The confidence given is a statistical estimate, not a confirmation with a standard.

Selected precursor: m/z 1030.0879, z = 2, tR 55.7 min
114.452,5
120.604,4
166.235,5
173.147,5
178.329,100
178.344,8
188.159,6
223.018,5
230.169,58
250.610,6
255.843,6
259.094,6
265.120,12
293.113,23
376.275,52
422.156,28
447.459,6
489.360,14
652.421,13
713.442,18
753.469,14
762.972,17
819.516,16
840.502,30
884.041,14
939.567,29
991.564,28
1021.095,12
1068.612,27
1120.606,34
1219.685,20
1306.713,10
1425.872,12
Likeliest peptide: YEEIVK(tmt)EVSTYIK(tmt)
Match confidence: confident
Could also be: none close
Formula: C90[13C]8H157N17[15N]2O28 | Cleavages seen: 11 of 12 | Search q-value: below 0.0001 | Observed mass: 2058.161 Da
Peaks accounted for: 230.17 [cleaved tag] | 259.09 [int. EE] | 265.12 [a2] | 293.11 [b2] | 376.28 [y1] | 422.16 [b3] | 489.36 [y2] | 652.42 [y3] | 713.44 [y8++] | 753.47 [y4] | 762.97 [y9++] | 819.52 [y10++] | 840.50 [y5] | 884.04 [y11++] | 939.57 [y6] | 991.56 [b6] | 1021.10 [precursor-H2O++] | 1068.61 [y7] | 1120.61 [b7] | 1219.69 [b8] | 1306.71 [b9] | 1425.87 [y8]

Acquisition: Sample origin: Homo sapiens. The sample: material: cultured cells. enzyme=trypsin. Fragment spectra were generated by HCD and measured on Orbitrap Fusion Lumos.